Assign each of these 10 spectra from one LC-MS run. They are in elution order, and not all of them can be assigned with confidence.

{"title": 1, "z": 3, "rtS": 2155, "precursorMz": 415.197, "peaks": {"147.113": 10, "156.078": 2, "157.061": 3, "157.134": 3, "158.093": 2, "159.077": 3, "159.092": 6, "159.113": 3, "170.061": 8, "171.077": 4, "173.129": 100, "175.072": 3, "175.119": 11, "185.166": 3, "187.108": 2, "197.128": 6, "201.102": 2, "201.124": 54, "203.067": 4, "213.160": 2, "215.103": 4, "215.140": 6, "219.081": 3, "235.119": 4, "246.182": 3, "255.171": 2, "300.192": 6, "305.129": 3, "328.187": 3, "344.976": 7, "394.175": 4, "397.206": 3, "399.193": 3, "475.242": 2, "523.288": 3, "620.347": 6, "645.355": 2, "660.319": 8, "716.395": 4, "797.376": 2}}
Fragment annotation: 175.12 (y1); 475.24 (y3); 660.32 (y5); 797.38 (y6); 399.19 (y6++); 158.09 (y1-NH3); 159.09 (W immonium)
Call: WYPHGQYHR 0.90
Formula: C59H74N18O13
Calculated monoisotopic mass: 1242.5683 Da
Matched intensity: 11%
Order not fixed by the main ion series: W1-P3, G5-Q6, Y7-H8

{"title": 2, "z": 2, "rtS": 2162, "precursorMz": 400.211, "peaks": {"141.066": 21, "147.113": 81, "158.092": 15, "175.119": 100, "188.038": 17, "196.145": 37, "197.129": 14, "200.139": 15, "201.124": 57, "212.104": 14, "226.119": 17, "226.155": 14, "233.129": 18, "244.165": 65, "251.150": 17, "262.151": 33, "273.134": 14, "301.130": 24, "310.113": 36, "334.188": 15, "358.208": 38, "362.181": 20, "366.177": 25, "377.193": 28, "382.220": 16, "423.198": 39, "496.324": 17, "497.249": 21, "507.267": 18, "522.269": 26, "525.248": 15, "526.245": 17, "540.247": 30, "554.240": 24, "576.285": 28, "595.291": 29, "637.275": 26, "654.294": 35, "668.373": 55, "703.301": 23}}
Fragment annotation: 147.11 (y1); 496.32 (y4); 668.37 (y6); 554.24 (b5); 526.25 (a5)
Call: MGDHLVK 0.95
Formula: C34H58N10O10S
Calculated monoisotopic mass: 798.4058 Da
Matched intensity: 17%
Order not fixed by the main ion series: G2-D3, H4-L5

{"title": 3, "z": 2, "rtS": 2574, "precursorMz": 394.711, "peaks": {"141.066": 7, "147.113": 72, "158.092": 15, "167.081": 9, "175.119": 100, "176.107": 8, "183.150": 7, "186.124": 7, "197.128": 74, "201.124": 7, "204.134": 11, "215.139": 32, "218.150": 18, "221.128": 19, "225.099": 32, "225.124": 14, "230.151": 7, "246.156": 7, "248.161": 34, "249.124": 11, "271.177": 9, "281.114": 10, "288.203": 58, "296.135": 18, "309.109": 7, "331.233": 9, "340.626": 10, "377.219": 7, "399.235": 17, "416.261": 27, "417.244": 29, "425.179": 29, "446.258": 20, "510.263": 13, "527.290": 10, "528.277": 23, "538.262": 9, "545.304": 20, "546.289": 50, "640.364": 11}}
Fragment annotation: 147.11 (y1); 218.15 (y2); 331.23 (y3); 446.26 (y4); 201.12 (y2-NH3)
Call: NDIDLAK 0.90
Formula: C33H57N9O13
Calculated monoisotopic mass: 787.4076 Da
Matched intensity: 14%
Order not fixed by the main ion series: N1-I3
Apparently also in the isolation window: SHAELTEQIR (3+), giving 175.12 (y1); 225.10 (b2); 288.20 (y2); 296.14 (b3); 416.26 (y3); 425.18 (b4); 538.26 (b5); 545.30 (y4)

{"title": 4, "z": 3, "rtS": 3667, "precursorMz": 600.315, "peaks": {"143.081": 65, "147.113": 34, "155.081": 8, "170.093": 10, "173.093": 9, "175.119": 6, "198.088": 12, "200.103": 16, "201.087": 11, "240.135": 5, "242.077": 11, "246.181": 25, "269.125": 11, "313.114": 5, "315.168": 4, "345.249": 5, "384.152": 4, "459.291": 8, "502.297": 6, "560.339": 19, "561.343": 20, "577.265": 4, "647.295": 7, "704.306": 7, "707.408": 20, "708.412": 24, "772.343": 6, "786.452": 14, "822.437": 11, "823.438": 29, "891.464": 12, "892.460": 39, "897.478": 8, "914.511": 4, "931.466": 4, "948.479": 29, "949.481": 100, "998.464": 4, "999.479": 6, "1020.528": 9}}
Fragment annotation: 147.11 (y1); 502.30 (y4); 786.45 (y7); 914.51 (y8); 772.34 (b6); 897.48 (y8-NH3); 240.14 (b2-H2O)
Call: EKEEQQLQGNINQLK 0.90
Formula: C75H127N23O28
Calculated monoisotopic mass: 1797.9221 Da
Matched intensity: 12%
Order not fixed by the main ion series: E1-Q6, G9-I11, N12-L14

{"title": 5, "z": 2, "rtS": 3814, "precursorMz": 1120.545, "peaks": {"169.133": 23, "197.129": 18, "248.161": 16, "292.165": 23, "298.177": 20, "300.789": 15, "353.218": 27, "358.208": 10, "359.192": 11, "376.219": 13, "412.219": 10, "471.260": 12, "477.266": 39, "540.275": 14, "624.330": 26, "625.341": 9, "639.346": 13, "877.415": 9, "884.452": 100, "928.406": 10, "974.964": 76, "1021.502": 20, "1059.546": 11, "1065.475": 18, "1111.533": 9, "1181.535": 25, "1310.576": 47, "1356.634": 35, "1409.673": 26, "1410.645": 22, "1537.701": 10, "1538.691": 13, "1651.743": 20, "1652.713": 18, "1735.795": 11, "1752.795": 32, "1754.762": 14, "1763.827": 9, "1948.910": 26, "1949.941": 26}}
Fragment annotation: 248.16 (y2); 376.22 (y3); 477.27 (y4); 624.33 (y5); 884.45 (y7); 1021.50 (y8); 1181.54 (y9); 1310.58 (y10); 1409.67 (y11); 1537.70 (y12); 1651.74 (y13); 1752.80 (y14); 1948.91 (y16); 974.96 (y16++); 292.17 (b2); 1059.55 (b9); 1356.63 (b11); 1763.83 (b14); 358.21 (y3-H2O); 359.19 (y3-NH3); 1735.80 (y14-NH3); 471.26 (b4-NH3); 1111.53 (p-H2O++); 169.13 (internal-PV-CO); 197.13 (internal-PV); 298.18 (internal-PVT); 412.22 (internal-PVTN); 540.28 (internal-PVTNQ); 639.35 (internal-PVTNQV)
Call: YKPVTNQVEC(+57.02)HPYFTQTK 0.99
Formula: C101H150N26O30S
Calculated monoisotopic mass: 2239.0732 Da
Matched intensity: 80%
Order not fixed by the main ion series: Y1-K2, P3-V4, P12-Y13, T17-K18

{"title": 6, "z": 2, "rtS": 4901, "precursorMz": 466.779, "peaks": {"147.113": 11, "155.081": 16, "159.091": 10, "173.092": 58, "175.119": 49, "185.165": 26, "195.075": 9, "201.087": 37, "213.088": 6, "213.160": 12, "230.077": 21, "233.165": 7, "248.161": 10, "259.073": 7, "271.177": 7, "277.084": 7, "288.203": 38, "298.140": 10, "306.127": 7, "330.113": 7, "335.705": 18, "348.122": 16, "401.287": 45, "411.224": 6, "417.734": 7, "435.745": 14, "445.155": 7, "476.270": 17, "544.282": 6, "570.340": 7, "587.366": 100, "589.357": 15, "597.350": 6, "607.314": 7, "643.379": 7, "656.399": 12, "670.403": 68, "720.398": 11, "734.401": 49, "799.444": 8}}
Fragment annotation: 147.11 (y1); 607.31 (y5); 720.40 (y6); 213.16 (b2); 656.40 (y6-CH4SO); 185.17 (a2)
Call: VLLALEM(+15.99)K 0.65; another sequence or form 0.35
Apparently also in the isolation window: AEM(+15.99)WLIR (2+), giving 175.12 (y1); 201.09 (b2); 288.20 (y2); 348.12 (b3); 401.29 (y3); 587.37 (y4); 734.40 (y5)

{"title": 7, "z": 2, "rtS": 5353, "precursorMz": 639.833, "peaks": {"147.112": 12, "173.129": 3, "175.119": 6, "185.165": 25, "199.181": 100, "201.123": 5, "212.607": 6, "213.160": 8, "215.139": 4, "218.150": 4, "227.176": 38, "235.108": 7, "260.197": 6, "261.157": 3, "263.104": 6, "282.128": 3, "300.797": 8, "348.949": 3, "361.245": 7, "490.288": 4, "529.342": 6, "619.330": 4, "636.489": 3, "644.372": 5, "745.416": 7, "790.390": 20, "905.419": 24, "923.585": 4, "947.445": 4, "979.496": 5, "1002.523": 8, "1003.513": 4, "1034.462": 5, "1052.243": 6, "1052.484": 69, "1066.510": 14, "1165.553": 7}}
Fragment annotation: 147.11 (y1); 260.20 (y2); 361.25 (y3); 490.29 (y4); 619.33 (y5); 790.39 (y7); 905.42 (y8); 1052.48 (y9); 227.18 (b2); 1034.46 (y9-H2O); 199.18 (a2); 215.14 (internal-TL); 235.11 (internal-FD-CO); 261.16 (internal-IF); 263.10 (internal-FD)
Call: LIFDGNEETLK 0.99
Formula: C57H91N13O20
Calculated monoisotopic mass: 1277.6503 Da
Matched intensity: 68%
Order not fixed by the main ion series: G5-N6

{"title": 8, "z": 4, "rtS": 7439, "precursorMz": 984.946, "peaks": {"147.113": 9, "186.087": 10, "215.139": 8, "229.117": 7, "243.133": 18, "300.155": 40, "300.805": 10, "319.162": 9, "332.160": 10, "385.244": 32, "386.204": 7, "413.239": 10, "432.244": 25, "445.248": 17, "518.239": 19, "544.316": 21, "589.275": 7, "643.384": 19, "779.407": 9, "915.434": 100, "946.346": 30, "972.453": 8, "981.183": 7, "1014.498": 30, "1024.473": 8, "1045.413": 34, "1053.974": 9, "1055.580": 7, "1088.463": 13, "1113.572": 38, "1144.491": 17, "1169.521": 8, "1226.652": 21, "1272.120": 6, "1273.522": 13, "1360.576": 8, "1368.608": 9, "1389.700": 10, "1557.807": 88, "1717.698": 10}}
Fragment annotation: 147.11 (y1); 319.16 (y3); 432.24 (y4); 1088.46 (y9); 972.45 (y17++); 1053.97 (y18++); 946.35 (b8); 1045.41 (b9); 1144.49 (b10); 1273.52 (b11); 1360.58 (b12); 1717.70 (b15); 1368.61 (b24++); 1024.47 (y9-CH4SO)
Call: RDDNNESDVVESLDEIYHTGTFAQIHEM(+15.99)QDLGDK 0.90
Formula: C164H250N46O65S
Calculated monoisotopic mass: 3935.7392 Da
Matched intensity: 27%
Order not fixed by the main ion series: R1-D8, L13-E15, H18-Q24, H26-D30, G32-D33
Apparently also in the isolation window: LEGIPAYIVVPQTAPNC(+57.02)K (2+), giving 243.13 (b2); 300.16 (b3); 413.24 (b4); 518.24 (y4); 589.28 (y5); 915.43 (y8); 1014.50 (y9); 1113.57 (y10); 1226.65 (y11); 1557.81 (y14)

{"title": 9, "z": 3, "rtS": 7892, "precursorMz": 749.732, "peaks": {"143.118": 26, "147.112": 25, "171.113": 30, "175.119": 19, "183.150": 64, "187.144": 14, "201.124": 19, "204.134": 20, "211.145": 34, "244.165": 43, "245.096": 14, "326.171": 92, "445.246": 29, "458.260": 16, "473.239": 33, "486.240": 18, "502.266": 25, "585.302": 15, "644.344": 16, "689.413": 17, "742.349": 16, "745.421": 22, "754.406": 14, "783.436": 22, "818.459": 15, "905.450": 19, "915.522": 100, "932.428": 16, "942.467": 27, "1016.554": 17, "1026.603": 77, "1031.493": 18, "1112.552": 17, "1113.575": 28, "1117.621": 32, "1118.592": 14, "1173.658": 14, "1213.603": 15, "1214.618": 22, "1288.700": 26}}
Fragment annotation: 147.11 (y1); 689.41 (y7); 818.46 (y8); 915.52 (y9); 458.26 (y9++); 1016.55 (y10); 1117.62 (y11); 171.11 (b2); 932.43 (b10); 1031.49 (b11); 201.12 (y2-NH3); 1112.55 (b12-H2O); 1213.60 (b13-H2O); 143.12 (a2); 486.24 (internal-PM(+15.99)AAV); 585.30 (internal-PM(+15.99)AAVV)
Call: GIGNGFPM(+15.99)AAVVTTPEIASSLAK 0.90
Formula: C99H163N25O32S
Calculated monoisotopic mass: 2246.1617 Da
Matched intensity: 36%
Order not fixed by the main ion series: G1-I2, G3-A10, I17-A22

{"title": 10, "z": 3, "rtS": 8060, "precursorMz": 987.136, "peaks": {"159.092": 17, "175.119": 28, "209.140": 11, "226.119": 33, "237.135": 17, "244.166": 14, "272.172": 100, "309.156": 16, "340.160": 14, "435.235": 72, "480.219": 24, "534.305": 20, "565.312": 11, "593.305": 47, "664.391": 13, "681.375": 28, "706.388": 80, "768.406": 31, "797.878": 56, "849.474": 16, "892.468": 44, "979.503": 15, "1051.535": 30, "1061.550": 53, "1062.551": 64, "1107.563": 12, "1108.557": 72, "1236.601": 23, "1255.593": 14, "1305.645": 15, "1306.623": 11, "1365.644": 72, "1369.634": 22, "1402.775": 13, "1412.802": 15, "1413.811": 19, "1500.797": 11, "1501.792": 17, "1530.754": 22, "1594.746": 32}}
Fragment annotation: 175.12 (y1); 272.17 (y2); 435.24 (y3); 534.31 (y4); 681.38 (y5); 768.41 (y6); 1051.54 (y8); 1108.56 (y9); 1255.59 (y10); 1369.63 (y11); 1594.75 (y13); 797.88 (y13++); 237.14 (b2); 480.22 (b4); 593.31 (b5); 706.39 (b6); 892.47 (b7); 979.50 (b8); 1107.56 (b9); 1236.60 (b10); 1365.64 (b11); 1305.65 (y11-CH4SO); 1530.75 (y13-CH4SO); 209.14 (a2); 565.31 (a5); 226.12 (internal-PQ); 340.16 (internal-PQN); 159.09 (W immonium)
Call: HVQDIIWSQEEPQNM(+15.99)GPWSFVYPR 0.99
Formula: C135H191N35O39S
Calculated monoisotopic mass: 2958.3759 Da
Matched intensity: 79%
Order not fixed by the main ion series: H1-V2, Q3-D4, P12-Q13, P17-W18

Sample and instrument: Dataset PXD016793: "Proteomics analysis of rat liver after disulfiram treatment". Source organism: Rattus norvegicus. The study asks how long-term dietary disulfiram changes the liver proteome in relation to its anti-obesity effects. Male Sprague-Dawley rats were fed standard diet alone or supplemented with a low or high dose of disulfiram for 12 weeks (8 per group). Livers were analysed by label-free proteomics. Recorded for this sample: strain: Sprague-Dawley; material: liver; treatment: none (standard diet alone); dose: 0 mg/kg body weight; medium: standard diet; time: 12 weeks. The peptides come from proteins digested with trypsin. Instrument: Q Exactive (fragmentation by HCD).